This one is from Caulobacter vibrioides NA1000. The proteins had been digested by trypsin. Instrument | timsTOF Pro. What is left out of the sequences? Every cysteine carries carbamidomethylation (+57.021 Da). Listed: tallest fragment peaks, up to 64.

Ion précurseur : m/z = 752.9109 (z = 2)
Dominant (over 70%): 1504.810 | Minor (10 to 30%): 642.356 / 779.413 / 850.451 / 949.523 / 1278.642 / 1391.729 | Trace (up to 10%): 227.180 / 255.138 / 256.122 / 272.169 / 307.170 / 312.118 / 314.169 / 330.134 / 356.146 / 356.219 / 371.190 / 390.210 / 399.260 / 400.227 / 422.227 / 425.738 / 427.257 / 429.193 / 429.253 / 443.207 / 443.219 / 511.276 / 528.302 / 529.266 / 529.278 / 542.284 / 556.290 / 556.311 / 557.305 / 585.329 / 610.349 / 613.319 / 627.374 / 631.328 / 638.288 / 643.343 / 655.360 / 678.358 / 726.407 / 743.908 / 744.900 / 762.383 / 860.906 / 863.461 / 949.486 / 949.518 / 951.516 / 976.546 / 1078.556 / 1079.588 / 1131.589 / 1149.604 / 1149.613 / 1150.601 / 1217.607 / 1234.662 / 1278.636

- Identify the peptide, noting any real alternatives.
  LLEAEVAHLEQPR
Probability correct: 0.99

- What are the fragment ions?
  b2	227.180
y2	272.169
int. LEA	314.169
b3	356.219
int. LEQ	371.190
y6++	390.210
a4	399.260
y3	400.227
y7++	425.738
b4	427.257
a5	528.302
y4	529.278
b5	556.290
a6	627.374
y5	642.356
b6	655.360
b7	726.407
precursor-H2O++	743.908
y6-NH3	762.383
y6	779.413
y7	850.451
b8	863.461
y8	949.523
b9	976.546
y9	1078.556
y10-H2O	1131.589
y10	1149.604
y11	1278.642
y12	1391.729
precursor	1504.810

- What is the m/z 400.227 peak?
  Assignment for m/z 400.227: y3, i.e. the last 3 residues (QPR), charge 1+.

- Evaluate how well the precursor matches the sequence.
  The error is +1.8 ppm relative to the theoretical m/z of 752.9095.

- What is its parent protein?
  Cell division protein FtsL (ftsL, A0A0H3CB25), residues 62 to 74.

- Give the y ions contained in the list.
  y2, y3, y4, y5, y6, y7, y8, y9, y10, y11 and y12.